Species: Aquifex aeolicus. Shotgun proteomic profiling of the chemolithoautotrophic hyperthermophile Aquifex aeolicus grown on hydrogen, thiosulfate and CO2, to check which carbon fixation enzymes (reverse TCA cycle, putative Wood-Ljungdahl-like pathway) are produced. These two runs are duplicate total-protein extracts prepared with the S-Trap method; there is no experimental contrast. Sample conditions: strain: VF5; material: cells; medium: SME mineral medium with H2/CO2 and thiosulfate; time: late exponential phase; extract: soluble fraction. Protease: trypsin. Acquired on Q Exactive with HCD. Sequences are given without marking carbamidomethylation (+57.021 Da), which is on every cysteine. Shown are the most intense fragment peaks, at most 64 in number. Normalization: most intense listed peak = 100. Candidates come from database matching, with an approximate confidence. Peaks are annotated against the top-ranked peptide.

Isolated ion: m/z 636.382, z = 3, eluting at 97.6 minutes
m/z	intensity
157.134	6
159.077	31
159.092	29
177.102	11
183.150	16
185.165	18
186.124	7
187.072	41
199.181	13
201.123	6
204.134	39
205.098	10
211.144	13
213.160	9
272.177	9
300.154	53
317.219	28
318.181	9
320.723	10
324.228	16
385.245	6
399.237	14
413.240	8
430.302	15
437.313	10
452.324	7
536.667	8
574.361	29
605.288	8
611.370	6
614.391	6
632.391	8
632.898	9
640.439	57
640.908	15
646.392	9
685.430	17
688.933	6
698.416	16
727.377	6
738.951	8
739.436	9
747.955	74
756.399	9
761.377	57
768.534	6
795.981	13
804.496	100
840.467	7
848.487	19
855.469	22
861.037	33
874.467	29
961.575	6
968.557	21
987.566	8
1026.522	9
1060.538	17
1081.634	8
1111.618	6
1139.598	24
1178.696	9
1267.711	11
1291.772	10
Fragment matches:
  204.134 y2 +GK
  317.219 y3 +I
  430.302 y4 +I
  640.439 y6 +PI
  320.723 y6^2
  768.534 y7 +K
  640.908 y11^2
  698.416 y12^2 +D
  747.955 y13^2 +V
  804.496 y14^2 +I
  536.667 y14^3
  861.037 y15^2 +I
  574.361 y15^3
  187.072 b2 +GE
  300.154 b3 +I
  413.240 b4 +I
  1026.522 b9
  1139.598 b10 +L
  1267.711 b11 +K
  186.124 y2-18
  632.391 y11-17^2
  738.951 y13-18^2
  795.981 y14-17^2
  159.077 a2
  385.245 a4
  1111.618 a10
  183.150 internal-PI-28
  211.144 internal-PI
  324.228 internal-PII
  437.313 internal-PIII
  452.324 internal-LKPI
  632.898 y11-17^2 iso1
Peptide: GEIIVDRENLKPIIIGK - 0.99
Calculated monoisotopic mass: 1906.1251 Da
Explained intensity: 63%
Protein match: GTPase Era (era, O67800)
Protein positions: 235-251
Species: Aquifex aeolicus
Measured neutral mass: 1906.124 Da
Order taken from the database: G1-E2, R7-N9, P12-I13, G16-K17
Probable second peptide in the scan: VLWIGVSEGANK (2+), giving b2 213.160, b3 399.237, y6 605.288, y8 761.377, y9 874.467, y10 1060.538